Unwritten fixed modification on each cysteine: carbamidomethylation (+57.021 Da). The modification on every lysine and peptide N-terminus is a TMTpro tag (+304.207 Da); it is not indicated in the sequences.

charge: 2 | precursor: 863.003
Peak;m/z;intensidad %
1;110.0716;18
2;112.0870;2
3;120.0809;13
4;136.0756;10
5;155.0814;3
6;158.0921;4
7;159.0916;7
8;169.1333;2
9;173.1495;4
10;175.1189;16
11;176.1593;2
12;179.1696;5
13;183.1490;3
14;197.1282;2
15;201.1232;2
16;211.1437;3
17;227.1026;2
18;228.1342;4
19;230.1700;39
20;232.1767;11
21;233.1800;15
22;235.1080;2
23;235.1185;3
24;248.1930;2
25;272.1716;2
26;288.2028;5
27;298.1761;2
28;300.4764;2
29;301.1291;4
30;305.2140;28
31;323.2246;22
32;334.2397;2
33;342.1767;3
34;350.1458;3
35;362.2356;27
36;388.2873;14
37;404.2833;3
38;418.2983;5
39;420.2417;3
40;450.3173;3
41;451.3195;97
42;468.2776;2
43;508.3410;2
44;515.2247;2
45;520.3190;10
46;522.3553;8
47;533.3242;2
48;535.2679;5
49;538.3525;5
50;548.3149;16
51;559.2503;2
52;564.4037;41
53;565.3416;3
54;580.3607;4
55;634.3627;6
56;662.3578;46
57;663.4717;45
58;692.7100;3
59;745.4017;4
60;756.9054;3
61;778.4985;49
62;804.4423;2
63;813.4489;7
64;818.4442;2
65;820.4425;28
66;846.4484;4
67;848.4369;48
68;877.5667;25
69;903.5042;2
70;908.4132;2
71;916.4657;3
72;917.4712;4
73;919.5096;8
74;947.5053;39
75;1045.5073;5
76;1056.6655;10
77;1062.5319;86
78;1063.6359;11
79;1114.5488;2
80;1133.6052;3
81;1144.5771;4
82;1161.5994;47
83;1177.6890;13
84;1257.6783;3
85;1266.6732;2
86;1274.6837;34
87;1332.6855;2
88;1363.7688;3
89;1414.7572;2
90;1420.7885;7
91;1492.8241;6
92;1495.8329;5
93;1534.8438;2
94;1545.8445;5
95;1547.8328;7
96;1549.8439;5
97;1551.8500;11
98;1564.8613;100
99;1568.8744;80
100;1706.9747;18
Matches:
- GWNWVDVIK [99%]
Modifications: only the fixed ones
Formula: C70[13C]14H127N15[15N]4O19
Theoretical neutral mass: 1723.9907 Da
Backbone bonds with an ion: 8 of 8
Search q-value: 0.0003
Source protein: RWD domain-containing protein 4 isoform X1 (RWDD4, A0A9F2QAN0)
Protein's organism: Python bivittatus
Residues the ladder does not order: none
Peak labels:
159.0916: immonium W
301.1291: internal WN
305.2140: cleaved tag
334.2397: a1
362.2356: b1
451.3195: y1
515.2247: internal NWVD
520.3190: a2
548.3149: b2
564.4037: y2
634.3627: a3
662.3578: b3
663.4717: y3
778.4985: y4
820.4425: a4
848.4369: b4
877.5667: y5
919.5096: a5
947.5053: b5
1045.5073: b6-17
1062.5319: b6
1133.6052: a7
1144.5771: b7-17
1161.5994: b7
1177.6890: y7
1274.6837: b8
1363.7688: y8

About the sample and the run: Taxon: Python bivittatus. The sample: material: heart ventricle tissue; mixed: pooled feeding timepoints (TMT multiplex). Digestion enzyme: trypsin. Mass spectrometer used: Q Exactive HF-X. Charge deconvolution was applied to those fragments whose charge was readable.